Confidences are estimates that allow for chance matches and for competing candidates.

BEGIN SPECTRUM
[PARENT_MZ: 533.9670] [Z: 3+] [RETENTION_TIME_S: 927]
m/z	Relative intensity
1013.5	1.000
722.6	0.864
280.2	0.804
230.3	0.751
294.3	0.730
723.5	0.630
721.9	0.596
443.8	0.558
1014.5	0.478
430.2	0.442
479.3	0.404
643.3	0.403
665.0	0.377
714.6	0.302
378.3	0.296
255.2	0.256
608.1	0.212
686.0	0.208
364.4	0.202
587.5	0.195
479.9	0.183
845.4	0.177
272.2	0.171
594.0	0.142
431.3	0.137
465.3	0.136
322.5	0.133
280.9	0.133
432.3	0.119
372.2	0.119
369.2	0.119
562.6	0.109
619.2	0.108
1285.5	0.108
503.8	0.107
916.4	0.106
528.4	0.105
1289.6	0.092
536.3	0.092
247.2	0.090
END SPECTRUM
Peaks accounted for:
255.2,y2-17
272.2,y2
294.3,b1^2
322.5,y5^2
369.2,y3-17
378.3,b3^2
443.8,b4^2
479.3,b5^2
587.5,b1
608.1,b7^2
643.3,y5
665.0,b8^2
845.4,y7
916.4,y8
1013.5,y9
1014.5,y9 isotope
Peptide call: (tmt)-K(tmt)PAMAPC(cam)NPR (prob. 99%)
Theoretical neutral mass: 1598.8791 Da
Mass error: +0.1 ppm
Matched intensity: 46%
Backbone bonds with an ion: 7 of 9
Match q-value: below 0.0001
Protein match: Polypeptide N-acetylgalactosaminyltransferase 6 (Galnt6, Q8C7U7)
Residues: 604-613
Protein's organism: Mus musculus
Measured neutral mass: 1598.879 Da
Residues whose order the peaks leave open: P6-C7, P9-R10

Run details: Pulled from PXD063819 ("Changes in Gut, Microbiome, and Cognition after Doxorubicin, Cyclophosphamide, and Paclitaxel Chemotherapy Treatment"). The origin of the sample is Mus musculus. Digested with trypsin. The experiment used Orbitrap Eclipse as its mass spectrometer. Fragment tolerance: 0.5 m/z.